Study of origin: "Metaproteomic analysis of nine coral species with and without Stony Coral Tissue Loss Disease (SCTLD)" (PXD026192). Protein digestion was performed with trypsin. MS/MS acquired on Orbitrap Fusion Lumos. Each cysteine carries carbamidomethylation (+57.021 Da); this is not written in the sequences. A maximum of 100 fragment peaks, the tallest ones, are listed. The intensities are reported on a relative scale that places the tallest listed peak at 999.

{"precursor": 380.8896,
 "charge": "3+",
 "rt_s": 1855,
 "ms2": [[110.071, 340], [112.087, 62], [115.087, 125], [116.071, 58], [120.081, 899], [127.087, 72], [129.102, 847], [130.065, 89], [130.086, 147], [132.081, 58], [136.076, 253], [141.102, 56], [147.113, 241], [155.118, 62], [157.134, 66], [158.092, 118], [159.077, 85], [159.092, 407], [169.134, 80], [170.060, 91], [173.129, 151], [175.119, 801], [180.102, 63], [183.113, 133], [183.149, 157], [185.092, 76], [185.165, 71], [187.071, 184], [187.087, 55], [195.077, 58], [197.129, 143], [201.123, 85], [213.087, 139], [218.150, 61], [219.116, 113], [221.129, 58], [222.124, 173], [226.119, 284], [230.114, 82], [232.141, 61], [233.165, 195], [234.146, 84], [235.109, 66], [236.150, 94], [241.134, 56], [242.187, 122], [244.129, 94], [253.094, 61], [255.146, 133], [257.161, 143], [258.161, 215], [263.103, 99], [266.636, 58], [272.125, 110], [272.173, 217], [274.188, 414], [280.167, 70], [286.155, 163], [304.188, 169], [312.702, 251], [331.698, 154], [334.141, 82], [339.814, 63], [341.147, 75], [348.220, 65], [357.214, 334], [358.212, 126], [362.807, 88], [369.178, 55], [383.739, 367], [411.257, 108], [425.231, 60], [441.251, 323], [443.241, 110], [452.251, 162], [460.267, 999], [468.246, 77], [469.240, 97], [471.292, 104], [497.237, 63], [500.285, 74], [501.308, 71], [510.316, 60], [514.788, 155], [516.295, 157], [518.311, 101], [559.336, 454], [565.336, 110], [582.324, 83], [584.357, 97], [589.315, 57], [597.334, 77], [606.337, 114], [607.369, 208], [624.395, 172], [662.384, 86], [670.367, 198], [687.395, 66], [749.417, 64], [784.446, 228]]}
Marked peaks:
y1 175.119
y2 274.188
y3 460.267
y4 559.336
y5 687.395
y6 784.446
b2 242.187
b3 357.214
b5 582.324
y1-NH3 158.092
y2-NH3 257.161
y3-NH3 443.241
y3-NH3 2+ 222.124
y5-NH3 670.367
b7-H2O 2+ 425.231
internal-DPQ 341.147
internal-KDPQ 469.240
R-NH3 immonium 112.087
W immonium 159.092
Top candidate: LKDPQVWVR (confidence 99%)
Calculated mass: 1139.6451 Da | Bonds covered: 7 of 8 | Measured neutral mass: 1139.647 Da | Order not fixed by the main ion series: L1-K2